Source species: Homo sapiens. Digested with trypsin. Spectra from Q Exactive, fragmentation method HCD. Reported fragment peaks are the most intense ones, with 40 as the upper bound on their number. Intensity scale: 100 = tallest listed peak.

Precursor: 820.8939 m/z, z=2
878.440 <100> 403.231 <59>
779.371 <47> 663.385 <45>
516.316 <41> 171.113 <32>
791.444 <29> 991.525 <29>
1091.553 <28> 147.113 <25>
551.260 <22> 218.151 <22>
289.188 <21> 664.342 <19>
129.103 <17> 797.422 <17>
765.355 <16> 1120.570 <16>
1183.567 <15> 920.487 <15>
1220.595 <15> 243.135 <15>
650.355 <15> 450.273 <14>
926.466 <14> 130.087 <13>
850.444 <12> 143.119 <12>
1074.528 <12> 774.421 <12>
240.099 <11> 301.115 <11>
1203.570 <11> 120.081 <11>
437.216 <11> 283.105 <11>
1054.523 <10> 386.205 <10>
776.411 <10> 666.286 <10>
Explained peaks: y1 +K = 147.11 | y4 +GFV = 450.27 | y6 +AE = 650.36 | y7 +F = 797.42 | y8 +E = 926.47 | y9 +Q = 1054.52 | y10 +E = 1183.57 | b2 +VA = 171.11 | y1-H2O = 129.10 | y1-NH3 = 130.09 | a2 = 143.12 | imm F = 120.08
Candidate: VAASEEQEFAEGFVK
Posterior probability: 0.90
Mods: none
Formula: C73H109N17O26
Precursor mass error: +0.2 ppm
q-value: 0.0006
Species: Homo sapiens
Order not fixed by the main ion series: V1-A2, A3-E5, A10-E11, G12-V14